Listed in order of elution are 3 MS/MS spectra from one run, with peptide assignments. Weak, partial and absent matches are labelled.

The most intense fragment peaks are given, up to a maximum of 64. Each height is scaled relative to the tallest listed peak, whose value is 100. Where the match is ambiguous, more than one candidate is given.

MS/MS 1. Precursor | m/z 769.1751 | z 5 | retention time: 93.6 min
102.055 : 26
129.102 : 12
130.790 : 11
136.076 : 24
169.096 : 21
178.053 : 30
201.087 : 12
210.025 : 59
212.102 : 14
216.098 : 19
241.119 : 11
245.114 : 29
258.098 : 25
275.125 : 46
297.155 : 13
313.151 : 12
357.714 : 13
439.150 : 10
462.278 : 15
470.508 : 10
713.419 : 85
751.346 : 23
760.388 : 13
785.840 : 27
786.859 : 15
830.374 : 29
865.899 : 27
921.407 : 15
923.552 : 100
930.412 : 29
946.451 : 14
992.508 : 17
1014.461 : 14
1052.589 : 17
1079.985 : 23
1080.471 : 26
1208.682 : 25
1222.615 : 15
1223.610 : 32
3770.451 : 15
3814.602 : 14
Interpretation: HHPSNKEEEGLAN[Deamidated]GSAAEPAMPNTYGVEPLPQEVLK
Posterior probability: 0.70
Lower-ranked matches: HHPSN[Deamidated]KEEEGLANGSAAEPAMPNTYGVEPLPQEVLK, probability 0.15
Explained peaks, taking the likeliest candidate:
mz,ion
923.552,y8
713.419,y6
275.125,b2
930.412,b18++
830.374,b16++
785.840,b15-H2O++
865.899,b17++
102.055,imm(E)
1208.682,y11
136.076,imm(Y)
751.346,b14++
1079.985,b21++
169.096,internal PA
216.098,internal NT
1052.589,y9
462.278,y8++
921.407,b18-H2O++
1014.461,b20++
212.102,internal PN
313.151,internal PNT
201.087,internal AE
129.102,y1-H2O

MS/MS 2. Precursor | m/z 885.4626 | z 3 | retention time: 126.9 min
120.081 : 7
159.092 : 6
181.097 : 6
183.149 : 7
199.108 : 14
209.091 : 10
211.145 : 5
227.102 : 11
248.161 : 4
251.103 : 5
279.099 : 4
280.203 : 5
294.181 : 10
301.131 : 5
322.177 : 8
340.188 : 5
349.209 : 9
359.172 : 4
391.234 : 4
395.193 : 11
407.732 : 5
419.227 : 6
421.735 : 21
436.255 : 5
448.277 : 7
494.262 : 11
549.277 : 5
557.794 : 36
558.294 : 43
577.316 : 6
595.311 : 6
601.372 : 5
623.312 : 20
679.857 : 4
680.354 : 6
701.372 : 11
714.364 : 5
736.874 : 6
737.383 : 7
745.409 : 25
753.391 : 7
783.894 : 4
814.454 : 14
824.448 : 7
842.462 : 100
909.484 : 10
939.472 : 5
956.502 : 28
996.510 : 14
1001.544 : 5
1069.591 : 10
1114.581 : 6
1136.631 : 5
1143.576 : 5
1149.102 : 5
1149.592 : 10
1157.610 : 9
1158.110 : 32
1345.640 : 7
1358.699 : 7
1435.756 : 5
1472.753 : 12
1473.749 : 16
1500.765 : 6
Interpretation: EPLPPIQQHIWNMLNPPAEVTTK as its M+1 isotope
Posterior probability: 0.75
Lower-ranked matches: EPLPPIQQHIWN[Deamidated]MLNPPAEVTTK, probability 0.05
Explained peaks, taking the likeliest candidate:
mz,ion
842.462,y8
1158.110,y20++ isotope
956.502,y9
745.409,y7
421.735,y8++
199.108,a2
395.193,internal PPAE
701.372,internal PPIQQH
227.102,b2
494.262,internal PPAEV
209.091,b2-H2O
1069.591,y10
1157.610,y20++
349.209,y3
322.177,b3-H2O
448.277,y4
183.149,internal PL-CO
824.448,y8-H2O
577.316,y5
419.227,b4-H2O
595.311,internal PPAEVT
159.092,imm(W)
1500.765,y13
939.472,y9-NH3
1149.102,y20-NH3++
1435.756,b12-H2O
340.188,b3
436.255,internal PPIQ
211.145,internal PL
301.131,internal WN
359.172,internal NML
783.894,b13-H2O++
248.161,y2

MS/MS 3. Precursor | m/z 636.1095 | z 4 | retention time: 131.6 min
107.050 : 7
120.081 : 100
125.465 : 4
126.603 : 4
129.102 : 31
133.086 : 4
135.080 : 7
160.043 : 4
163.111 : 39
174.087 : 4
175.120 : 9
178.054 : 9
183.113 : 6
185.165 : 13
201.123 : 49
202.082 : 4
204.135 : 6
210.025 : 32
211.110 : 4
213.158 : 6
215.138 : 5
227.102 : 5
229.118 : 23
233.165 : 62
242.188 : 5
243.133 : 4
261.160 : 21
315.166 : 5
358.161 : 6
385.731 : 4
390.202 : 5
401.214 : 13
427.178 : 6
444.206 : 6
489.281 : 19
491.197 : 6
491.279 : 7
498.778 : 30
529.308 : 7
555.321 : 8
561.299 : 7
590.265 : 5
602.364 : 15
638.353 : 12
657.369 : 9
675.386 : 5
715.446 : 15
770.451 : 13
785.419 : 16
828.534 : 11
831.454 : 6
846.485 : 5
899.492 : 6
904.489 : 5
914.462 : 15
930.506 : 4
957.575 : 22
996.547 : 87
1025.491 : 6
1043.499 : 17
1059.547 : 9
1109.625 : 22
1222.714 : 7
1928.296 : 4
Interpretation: KFLEVIKPFC[Carbamidomethyl]AVLPEIQKPER
Posterior probability: 0.90
Calculated mass: 2540.4189 Da; Precursor mass error: -3.9 ppm
Explained peaks:
mz,ion
120.081,imm(F)
996.547,y8
498.778,y8++
1109.625,y9
785.419,y13-NH3++
401.214,y3
770.451,y6
175.120,y1
657.369,y5
555.321,y9++
529.308,y4
899.492,y7
675.386,y17+++
390.202,internal FLE
385.731,y6++

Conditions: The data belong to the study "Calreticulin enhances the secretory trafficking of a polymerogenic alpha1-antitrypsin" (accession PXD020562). The sample was taken from Homo sapiens. The sample: strain: Huh7.5; material: hepatoma cells; treatment: transfected with eYFP-ATZ; extract: GFP-Trap pull-down of eYFP-ATZ. The protein sample was treated with trypsin for digestion. Fragmentation: HCD.